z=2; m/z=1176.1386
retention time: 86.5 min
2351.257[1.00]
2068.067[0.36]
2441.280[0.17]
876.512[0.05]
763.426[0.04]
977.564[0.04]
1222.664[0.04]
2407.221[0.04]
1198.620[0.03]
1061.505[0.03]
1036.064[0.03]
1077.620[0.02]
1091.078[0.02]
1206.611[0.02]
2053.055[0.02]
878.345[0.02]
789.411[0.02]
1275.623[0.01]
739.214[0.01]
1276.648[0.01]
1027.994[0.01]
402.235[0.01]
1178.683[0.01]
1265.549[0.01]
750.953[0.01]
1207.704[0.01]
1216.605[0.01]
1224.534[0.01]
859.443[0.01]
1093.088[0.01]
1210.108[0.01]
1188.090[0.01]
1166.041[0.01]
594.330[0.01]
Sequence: VALPPDAVLTVTLSDASLADAPSK
Reliability: 90%
Runners-up: none close
Theoretical neutral mass: 2350.2632 Da; Bond coverage: 9 of 23; From protein: Uncharacterized lipoprotein YbaY (ybaY, P77717); Taxon: Escherichia coli; Order not shown by the fragments: V1-A2, P4-V8, T12-L13, S14-D15, A16-D20, A21-K24
Annotation: y_4 = 402.235; y_9 = 859.443; y_11 = 1061.505; y_13 = 1275.623; y_21 = 2068.067; y_22²⁺ = 1091.078; b_8 = 763.426; b_9 = 876.512; b_10 = 977.564; p = 2351.257

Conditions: Sample origin: Escherichia coli. Tryptic digest of Escherichia coli proteins was fractionated by strong cation exchange (SCX) StageTips and measured on a trapped ion mobility instrument. The data serve to test a model that predicts peptide collision cross section (CCS) values. Sample conditions: run type: fraction series; extract: tryptic digest, SCX StageTip fractionation; fraction: SCX fraction 1. The proteins underwent trypsin digestion. Recorded on timsTOF Pro.